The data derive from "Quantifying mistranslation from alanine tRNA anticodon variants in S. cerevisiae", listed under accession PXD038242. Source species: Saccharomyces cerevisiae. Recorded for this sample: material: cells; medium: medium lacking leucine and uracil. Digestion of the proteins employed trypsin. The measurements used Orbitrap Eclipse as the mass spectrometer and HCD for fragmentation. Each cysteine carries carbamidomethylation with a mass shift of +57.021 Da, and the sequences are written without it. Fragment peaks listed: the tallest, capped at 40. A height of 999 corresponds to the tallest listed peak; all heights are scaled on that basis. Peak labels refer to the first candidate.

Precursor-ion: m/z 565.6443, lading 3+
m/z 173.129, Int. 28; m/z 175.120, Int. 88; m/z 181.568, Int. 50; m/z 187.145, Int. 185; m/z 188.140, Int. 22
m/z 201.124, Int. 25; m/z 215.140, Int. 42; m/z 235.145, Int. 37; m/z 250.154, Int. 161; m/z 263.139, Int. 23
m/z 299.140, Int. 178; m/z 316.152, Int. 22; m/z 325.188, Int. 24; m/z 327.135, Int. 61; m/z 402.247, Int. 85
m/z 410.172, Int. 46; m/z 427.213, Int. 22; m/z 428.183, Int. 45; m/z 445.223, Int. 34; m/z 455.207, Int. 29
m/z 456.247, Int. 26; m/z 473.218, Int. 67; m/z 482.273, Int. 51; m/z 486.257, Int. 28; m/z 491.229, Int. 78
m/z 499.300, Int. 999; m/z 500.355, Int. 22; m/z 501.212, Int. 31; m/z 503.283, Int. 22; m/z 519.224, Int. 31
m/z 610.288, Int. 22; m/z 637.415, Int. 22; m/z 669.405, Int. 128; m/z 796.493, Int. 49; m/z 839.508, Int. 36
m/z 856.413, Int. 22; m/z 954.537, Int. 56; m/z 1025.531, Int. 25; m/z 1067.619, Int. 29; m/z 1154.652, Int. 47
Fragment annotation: {"175.120": "y1", "402.247": "y3", "499.300": "y4", "250.154": "y4 2+", "669.405": "y5", "839.508": "y6", "954.537": "y7", "1067.619": "y8", "1154.652": "y9", "327.135": "b2", "428.183": "b3", "856.413": "b7", "482.273": "y4-NH3", "410.172": "b3-H2O", "610.288": "b5-H2O", "299.140": "a2", "173.129": "int. LS-CO", "187.145": "int. TL-CO", "201.124": "int. LS", "215.140": "int. TL", "316.152": "int. SLD", "325.188": "int. K[Acetyl]PG", "456.247": "int. DK[Acetyl]K[Acetyl]", "486.257": "int. SLDK[Acetyl]"}
Assignment: YYTLSLDK[Acetyl]K[Acetyl]PGK[Acetyl]R [highly likely]
Modified residues: acetylation on K8, acetylation on K9 and acetylation on K12
Precursor mass error: +4.2 ppm
Explained intensity: 81%
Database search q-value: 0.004
From protein: Cargo-transport protein YPP1 (YPP1, P46951)
Neutral mass: 1693.911 Da
Order taken from the database: G11-K12